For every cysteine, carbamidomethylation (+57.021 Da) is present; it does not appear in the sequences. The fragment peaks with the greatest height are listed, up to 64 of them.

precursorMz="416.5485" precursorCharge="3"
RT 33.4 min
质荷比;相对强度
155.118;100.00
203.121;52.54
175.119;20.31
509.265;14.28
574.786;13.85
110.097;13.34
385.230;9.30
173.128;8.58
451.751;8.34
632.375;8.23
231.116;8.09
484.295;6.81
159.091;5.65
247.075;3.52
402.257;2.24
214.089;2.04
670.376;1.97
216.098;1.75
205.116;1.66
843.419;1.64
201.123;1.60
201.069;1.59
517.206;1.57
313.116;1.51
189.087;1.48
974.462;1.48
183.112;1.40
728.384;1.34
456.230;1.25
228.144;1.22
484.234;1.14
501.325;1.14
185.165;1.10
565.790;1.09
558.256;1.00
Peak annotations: y1 (175.119); y3 (402.257); y4 (501.325); y7(2+) (451.751); y8(2+) (509.265); y9(2+) (574.786); b2 (231.116); y3-17 (385.230); y4-17 (484.295); y5-17 (670.376); a2 (203.121); internal-TN (216.098); internal-AR (228.144); internal-MD (247.075); internal-DTNW (517.206); Imm-W (159.091)
Assignment: VMDTNWVARR 99%
PTMs: none
Chemical formula: C53H86N18O15S
Calculated mass: 1246.6241 Da
Error: -0.3 ppm
Bond coverage: 6 of 9
Protein's organism: Homo sapiens
Order not fixed by the main ion series: T4-W6, A8-R9

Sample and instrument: The sample material stems from Homo sapiens. Proteins were digested with trypsin. The method of fragmentation was HCD.